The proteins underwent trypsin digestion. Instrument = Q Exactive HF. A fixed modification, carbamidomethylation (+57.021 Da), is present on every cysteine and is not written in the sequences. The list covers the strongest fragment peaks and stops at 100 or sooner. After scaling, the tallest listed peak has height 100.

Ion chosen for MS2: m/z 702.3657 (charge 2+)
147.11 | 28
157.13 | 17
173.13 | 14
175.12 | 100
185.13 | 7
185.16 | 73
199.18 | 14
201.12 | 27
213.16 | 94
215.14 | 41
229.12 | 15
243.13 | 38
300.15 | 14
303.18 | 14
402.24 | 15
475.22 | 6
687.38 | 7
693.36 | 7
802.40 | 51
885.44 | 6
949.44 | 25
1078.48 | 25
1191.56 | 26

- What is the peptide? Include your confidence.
    LVLEM(+15.99)DGEVVQR - near certain, 99%

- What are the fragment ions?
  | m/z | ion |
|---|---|
| 175.12 | y1 |
| 303.18 | y2 |
| 402.24 | y3 |
| 687.38 | y6 |
| 802.40 | y7 |
| 949.44 | y8 |
| 475.22 | y8++ |
| 1078.48 | y9 |
| 1191.56 | y10 |
| 213.16 | b2 |
| 885.44 | y8-CH4SO |
| 185.16 | a2 |
| 693.36 | p-H2O++ |
| 201.12 | int(EV-CO) |
| 215.14 | int(LE-CO) |
| 229.12 | int(EV) |
| 243.13 | int(LE) |

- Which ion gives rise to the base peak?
  That's y1 at m/z 175.12, in other words the last residue (R), charge 1+.

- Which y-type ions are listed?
  y1, y2, y3, y6, y7, y8, y9 and y10.